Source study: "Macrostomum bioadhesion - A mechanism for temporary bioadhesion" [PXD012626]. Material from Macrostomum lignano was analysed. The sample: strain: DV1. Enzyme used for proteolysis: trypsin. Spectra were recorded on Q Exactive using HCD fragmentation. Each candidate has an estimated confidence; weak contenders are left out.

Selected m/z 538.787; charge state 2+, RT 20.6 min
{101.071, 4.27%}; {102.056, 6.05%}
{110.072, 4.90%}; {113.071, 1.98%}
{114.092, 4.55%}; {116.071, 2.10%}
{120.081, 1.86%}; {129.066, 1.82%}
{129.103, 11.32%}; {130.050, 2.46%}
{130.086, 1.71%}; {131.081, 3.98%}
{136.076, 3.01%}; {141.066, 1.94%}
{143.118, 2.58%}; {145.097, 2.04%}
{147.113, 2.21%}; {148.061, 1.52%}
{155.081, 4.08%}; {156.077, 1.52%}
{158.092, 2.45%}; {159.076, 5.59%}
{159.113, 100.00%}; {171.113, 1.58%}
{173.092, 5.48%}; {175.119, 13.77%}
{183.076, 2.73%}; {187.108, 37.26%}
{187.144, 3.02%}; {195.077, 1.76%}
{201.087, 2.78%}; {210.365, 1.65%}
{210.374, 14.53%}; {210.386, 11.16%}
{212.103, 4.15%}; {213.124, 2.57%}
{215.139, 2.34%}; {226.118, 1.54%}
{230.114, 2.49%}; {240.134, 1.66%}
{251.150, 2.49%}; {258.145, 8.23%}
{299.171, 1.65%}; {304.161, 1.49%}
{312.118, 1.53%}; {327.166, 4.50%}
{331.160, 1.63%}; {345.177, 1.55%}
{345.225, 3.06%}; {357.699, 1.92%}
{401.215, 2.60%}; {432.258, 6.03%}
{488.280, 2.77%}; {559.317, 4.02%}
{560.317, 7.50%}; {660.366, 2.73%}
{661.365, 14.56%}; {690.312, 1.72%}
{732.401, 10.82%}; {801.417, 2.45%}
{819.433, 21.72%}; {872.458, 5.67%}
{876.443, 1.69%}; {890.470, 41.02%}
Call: SVASATQSGIR - 99%
Modified residues: none | Calculated mass: 1075.5622 Da | Explained intensity: 75% | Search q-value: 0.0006 | Observed mass: 1075.559 Da
Identified fragments:
101.071,immonium Q
131.081,internal AS-CO
141.066,internal AS-H2O
143.118,internal VA-CO
145.097,internal AT-CO
155.081,internal AT-H2O
158.092,y1-NH3
159.076,internal AS
159.113,a2
171.113,internal VA
173.092,internal AT
175.119,y1
187.108,b2
212.103,internal TQ-H2O
230.114,internal TQ
240.134,b3-H2O
258.145,b3
327.166,b4-H2O
331.160,internal ASAT
345.177,b4
345.225,y3
357.699,y7-H2O++
401.215,y8-H2O++
432.258,y4
560.317,y5
661.365,y6
732.401,y7
801.417,y8-H2O
819.433,y8
872.458,y9-H2O
890.470,y9